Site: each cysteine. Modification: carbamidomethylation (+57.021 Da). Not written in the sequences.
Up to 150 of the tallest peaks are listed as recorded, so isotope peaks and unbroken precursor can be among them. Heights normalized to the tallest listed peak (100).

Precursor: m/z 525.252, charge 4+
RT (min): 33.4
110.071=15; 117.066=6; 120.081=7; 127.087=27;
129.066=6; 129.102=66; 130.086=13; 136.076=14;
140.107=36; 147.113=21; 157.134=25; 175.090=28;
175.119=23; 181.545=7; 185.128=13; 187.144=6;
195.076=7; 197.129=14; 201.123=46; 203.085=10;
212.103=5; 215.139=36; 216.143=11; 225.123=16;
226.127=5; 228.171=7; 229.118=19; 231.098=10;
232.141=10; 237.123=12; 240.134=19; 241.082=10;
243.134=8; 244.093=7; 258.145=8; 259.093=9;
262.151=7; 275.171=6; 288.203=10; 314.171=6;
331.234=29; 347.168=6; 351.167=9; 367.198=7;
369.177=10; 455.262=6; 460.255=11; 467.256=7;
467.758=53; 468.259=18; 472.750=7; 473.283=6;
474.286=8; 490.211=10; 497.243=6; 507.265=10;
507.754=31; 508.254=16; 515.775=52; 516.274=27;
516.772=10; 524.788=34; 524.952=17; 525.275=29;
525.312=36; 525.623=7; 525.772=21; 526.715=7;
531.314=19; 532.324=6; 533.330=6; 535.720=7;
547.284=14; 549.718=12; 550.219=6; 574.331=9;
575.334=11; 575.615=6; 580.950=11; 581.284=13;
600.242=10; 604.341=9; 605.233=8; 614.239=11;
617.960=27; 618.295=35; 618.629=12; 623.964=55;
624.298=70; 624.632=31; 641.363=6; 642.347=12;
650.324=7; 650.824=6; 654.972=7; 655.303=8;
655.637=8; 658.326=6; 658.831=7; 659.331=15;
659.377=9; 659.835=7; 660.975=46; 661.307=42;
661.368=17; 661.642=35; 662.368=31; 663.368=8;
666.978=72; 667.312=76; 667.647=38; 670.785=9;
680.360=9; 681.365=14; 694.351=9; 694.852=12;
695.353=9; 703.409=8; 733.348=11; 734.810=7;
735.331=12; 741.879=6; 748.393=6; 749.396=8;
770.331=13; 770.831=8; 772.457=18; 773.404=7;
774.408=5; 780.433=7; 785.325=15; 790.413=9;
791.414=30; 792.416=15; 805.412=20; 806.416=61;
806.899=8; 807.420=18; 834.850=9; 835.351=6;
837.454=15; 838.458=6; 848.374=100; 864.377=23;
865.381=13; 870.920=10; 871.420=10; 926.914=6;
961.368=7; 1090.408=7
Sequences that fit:
- VEEEEERCQHLQAEK[Propionyl]K (strong)
Mods: propionylation on K15; Chemical formula: C86H140N26O33S; Monoisotopic mass: 2096.9797 Da; Explained intensity: 27%; Bond coverage: 10 of 15; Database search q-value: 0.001; Stretches of unproven order: E6-Q9, A13-E14
Fragment annotation:
m/z 147.11: y1+
m/z 331.23: y2+
m/z 531.31: y4+
m/z 659.38: y5+
m/z 772.46: y6+
m/z 455.26: y7++
m/z 741.88: y11++
m/z 870.92: y13++
m/z 580.95: y13+++
m/z 623.96: y14+++
m/z 666.98: y15+++
m/z 229.12: b2+
m/z 129.10: y1-H2O+
m/z 130.09: y1-NH3+
m/z 641.36: y5-H2O+
m/z 642.35: y5-NH3+
m/z 201.12: a2+
m/z 110.07: immonium H
m/z 581.28: y13+++ isotope
m/z 624.30: y14+++ isotope
m/z 624.63: y14+++ 2nd isotope
m/z 667.31: y15+++ isotope
m/z 667.65: y15+++ 2nd isotope
m/z 871.42: y13++ isotope

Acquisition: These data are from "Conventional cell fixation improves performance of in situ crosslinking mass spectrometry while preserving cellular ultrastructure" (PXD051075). Organisms in this study: Escherichia coli and Homo sapiens. Sample conditions: strain: A549; material: cells; treatment: no fixation; dose: 1 mM labeling reagent; time: 30 min labeling; medium: Ham's F-12K with 10% FBS. The digesting enzyme was trypsin. The instrument in this experiment was Orbitrap Eclipse; ions were fragmented by HCD.